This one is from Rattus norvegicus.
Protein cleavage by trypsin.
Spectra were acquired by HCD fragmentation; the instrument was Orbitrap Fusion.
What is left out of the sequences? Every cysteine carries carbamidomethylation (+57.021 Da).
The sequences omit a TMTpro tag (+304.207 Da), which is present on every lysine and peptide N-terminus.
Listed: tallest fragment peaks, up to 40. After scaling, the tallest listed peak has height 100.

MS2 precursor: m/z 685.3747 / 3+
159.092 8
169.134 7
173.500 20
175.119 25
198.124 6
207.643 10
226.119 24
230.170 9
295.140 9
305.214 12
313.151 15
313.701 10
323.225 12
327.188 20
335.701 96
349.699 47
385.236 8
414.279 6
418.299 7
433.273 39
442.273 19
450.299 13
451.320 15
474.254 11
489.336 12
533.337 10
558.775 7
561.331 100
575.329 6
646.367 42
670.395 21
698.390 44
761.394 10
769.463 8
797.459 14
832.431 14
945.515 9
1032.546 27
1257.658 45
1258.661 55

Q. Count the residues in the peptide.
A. It contains 15 residues.

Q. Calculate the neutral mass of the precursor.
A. A neutral mass of 2053.102 Da follows from (m/z − 1.00728) × 3.

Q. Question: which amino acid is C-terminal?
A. Arginine (R).

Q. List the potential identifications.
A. QQHVPQSLADATWIR, 99%

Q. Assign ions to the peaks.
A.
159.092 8 imm. W
169.134 7 unassigned
173.500 20 unassigned
175.119 25 y1
198.124 6 internal PQ-CO
207.643 10 unassigned
226.119 24 internal PQ
230.170 9 unassigned
295.140 9 internal PQS-H2O
305.214 12 cleaved tag
313.151 15 internal PQS
313.701 10 unassigned
323.225 12 unassigned
327.188 20 unassigned
335.701 96 unassigned
349.699 47 b3++
385.236 8 unassigned
414.279 6 unassigned
418.299 7 unassigned
433.273 39 b1
442.273 19 unassigned
450.299 13 unassigned
451.320 15 unassigned
474.254 11 unassigned
489.336 12 unassigned
533.337 10 a2
558.775 7 unassigned
561.331 100 b2
575.329 6 y4
646.367 42 y5
670.395 21 a3
698.390 44 b3
761.394 10 y6
769.463 8 a4
797.459 14 b4
832.431 14 y7
945.515 9 y8
1032.546 27 y9
1257.658 45 y11
1258.661 55 y11 13C

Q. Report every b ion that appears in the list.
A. b1, b2, b3 and b4.